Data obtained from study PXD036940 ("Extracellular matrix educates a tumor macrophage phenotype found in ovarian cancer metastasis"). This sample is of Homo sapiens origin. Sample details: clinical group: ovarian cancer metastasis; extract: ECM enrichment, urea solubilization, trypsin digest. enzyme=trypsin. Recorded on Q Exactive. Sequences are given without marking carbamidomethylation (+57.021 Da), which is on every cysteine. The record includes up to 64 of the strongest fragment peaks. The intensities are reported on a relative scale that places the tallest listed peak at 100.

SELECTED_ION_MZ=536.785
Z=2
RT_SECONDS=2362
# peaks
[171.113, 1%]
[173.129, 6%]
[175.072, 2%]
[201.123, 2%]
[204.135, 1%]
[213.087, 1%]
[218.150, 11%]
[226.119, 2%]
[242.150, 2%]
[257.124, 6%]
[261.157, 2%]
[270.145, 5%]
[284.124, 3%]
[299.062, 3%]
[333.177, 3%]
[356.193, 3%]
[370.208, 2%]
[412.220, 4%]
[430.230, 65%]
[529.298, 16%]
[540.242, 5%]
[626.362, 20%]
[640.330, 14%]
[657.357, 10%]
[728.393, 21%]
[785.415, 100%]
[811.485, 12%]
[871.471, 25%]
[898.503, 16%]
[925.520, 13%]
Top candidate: SSLGAQVPDAK
Probability: 0.99
Protein match: Dolichyl-diphosphooligosaccharide--protein glycosyltransferase subunit 2 (RPN2, P04844)
Protein positions: 59-69
Taxon: Homo sapiens
Precursor neutral mass: 1071.555 Da
Order not shown by the fragments: A10-K11
Matched peaks: {"218.15": "y2", "333.18": "y3", "430.23": "y4", "529.30": "y5", "657.36": "y6", "728.39": "y7", "785.42": "y8", "898.50": "y9", "175.07": "b2", "201.12": "y2-NH3", "412.22": "y4-H2O", "640.33": "y6-NH3", "270.15": "b3-H2O", "171.11": "int LG", "213.09": "int PD", "242.15": "int LGA", "257.12": "int GAQ", "284.12": "int PDA", "356.19": "int GAQV", "370.21": "int LGAQ"}